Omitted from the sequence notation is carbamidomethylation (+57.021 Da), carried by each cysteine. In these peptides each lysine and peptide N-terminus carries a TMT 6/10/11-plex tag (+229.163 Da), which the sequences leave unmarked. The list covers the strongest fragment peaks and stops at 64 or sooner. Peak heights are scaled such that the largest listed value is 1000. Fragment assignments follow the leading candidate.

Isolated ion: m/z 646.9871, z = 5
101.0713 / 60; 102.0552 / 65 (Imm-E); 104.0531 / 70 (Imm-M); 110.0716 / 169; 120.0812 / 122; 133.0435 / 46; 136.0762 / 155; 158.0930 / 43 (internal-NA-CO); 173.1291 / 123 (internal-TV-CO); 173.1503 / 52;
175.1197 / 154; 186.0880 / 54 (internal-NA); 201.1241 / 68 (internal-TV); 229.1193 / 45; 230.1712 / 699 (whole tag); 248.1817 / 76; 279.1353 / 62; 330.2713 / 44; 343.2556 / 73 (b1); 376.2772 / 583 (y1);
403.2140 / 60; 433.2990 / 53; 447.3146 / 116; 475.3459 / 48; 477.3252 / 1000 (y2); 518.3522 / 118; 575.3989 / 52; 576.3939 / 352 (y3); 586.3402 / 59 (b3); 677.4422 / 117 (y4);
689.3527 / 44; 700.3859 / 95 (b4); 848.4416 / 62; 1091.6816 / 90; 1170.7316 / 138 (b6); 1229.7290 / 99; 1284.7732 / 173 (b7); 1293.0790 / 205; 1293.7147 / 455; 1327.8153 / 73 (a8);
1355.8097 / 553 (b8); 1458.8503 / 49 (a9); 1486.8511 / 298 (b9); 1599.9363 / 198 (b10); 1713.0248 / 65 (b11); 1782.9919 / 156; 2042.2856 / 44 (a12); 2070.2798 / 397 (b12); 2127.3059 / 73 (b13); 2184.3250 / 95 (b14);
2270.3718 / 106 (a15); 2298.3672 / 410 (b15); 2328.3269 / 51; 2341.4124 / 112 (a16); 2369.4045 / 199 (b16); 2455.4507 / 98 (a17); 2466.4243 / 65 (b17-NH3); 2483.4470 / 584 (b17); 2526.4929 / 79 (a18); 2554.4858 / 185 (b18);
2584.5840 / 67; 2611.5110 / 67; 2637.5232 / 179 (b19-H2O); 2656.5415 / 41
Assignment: LNENIKNAMLIKGGNANATVTK
Confidence in the match: confident
Mods: only the fixed ones
Monoisotopic mass: 3229.8992 Da
Precursor error: -0.0 ppm
Cleavages seen: 19 of 21
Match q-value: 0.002
Protein: Ribosome production factor 2 homolog (RPF2, Q9H7B2)
Location: 26-47
Residues whose order the peaks leave open: N2-E3, I5-K6

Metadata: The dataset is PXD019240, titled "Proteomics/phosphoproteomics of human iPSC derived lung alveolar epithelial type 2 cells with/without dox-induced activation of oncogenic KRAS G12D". organism=Homo sapiens. Protein digestion was performed with trypsin. Instrument of acquisition: Q Exactive HF-X. Multiply charged fragments may be listed at their singly charged m/z, since the data were charge-deconvoluted.